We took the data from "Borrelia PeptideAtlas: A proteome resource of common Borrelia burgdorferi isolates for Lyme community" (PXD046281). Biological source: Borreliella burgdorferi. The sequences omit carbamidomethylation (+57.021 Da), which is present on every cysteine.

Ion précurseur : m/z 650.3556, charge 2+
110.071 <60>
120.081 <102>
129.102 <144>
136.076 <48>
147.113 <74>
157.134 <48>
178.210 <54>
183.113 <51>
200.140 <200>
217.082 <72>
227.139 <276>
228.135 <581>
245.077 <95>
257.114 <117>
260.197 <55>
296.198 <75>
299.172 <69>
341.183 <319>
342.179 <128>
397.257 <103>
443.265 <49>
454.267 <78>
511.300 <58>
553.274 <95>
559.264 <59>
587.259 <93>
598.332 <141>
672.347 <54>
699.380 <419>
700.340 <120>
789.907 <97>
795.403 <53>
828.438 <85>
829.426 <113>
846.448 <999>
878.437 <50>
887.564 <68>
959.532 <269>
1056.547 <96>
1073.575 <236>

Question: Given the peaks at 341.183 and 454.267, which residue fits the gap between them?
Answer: Difference 113.084, in line with leucine or isoleucine (L/I) (residue mass 113.084).

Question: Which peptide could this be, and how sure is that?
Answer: [+42.0106]-ALNIFTSNHLK (99%)

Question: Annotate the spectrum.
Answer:
- 147.113: y1 +K
- 260.197: y2 +L
- 397.257: y3 +H
- 511.300: y4 +N
- 598.332: y5 +S
- 699.380: y6 +T
- 846.448: y7 +F
- 959.532: y8 +I
- 1073.575: y9 +N
- 227.139: b2 +[+42.0106]-AL
- 341.183: b3 +N
- 454.267: b4 +I
- 129.102: y1-H2O
- 828.438: y7-H2O
- 829.426: y7-NH3
- 1056.547: y9-NH3
- 200.140: int LN-CO
- 228.135: int LN
- 110.071: imm(H)
- 120.081: imm(F)